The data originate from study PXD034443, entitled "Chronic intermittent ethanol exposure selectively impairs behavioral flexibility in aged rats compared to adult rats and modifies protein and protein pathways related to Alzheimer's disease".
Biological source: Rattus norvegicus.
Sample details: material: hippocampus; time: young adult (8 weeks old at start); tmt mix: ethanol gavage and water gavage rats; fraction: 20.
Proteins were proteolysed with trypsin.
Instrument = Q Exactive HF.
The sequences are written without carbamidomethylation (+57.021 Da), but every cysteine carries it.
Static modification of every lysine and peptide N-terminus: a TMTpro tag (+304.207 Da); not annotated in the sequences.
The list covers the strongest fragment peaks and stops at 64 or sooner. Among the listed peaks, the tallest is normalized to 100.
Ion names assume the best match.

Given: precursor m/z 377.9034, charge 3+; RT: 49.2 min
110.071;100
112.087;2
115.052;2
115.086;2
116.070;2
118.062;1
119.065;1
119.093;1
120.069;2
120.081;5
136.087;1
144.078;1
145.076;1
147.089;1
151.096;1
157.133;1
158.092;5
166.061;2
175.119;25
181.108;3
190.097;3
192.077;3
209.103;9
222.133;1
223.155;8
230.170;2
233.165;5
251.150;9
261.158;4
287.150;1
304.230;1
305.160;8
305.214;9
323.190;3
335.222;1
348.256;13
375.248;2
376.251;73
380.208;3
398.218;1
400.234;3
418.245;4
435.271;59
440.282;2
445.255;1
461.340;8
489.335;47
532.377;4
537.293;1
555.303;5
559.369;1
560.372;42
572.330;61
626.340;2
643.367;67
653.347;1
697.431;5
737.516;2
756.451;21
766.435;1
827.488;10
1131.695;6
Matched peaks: y1+ +R = 175.119; y3+ +LF = 435.271; y4+ +H = 572.330; y5+ +A = 643.367; y6+ +I = 756.451; b1+ +A = 376.251; b2+ +I = 489.335; b3+ +A = 560.372; b4+ +H = 697.431; y1-NH3+ = 158.092; y2-NH3+ = 305.160; y3-NH3+ = 418.245; y4-NH3+ = 555.303; y5-NH3+ = 626.340; a1+ = 348.256; a2+ = 461.340; a3+ = 532.377; precursor+ = 1131.695; AH-CO internal = 181.108; AH internal = 209.103; HL-CO internal = 223.155; LF-CO internal = 233.165; HL internal = 251.150; LF internal = 261.158; HLF internal = 398.218; H immonium = 110.071; R-NH3 immonium = 112.087; F immonium = 120.081; intact tag = 305.214
ID: AIAHLFR - almost certain
Theoretical neutral mass: 1130.6885 Da
Precursor mass error: -0.1 ppm
Explained intensity: 90%
From protein: Kinesin-like protein KIF21B (Kif21b, F1M5N7)
Organism: Rattus norvegicus
Measured neutral mass: 1130.688 Da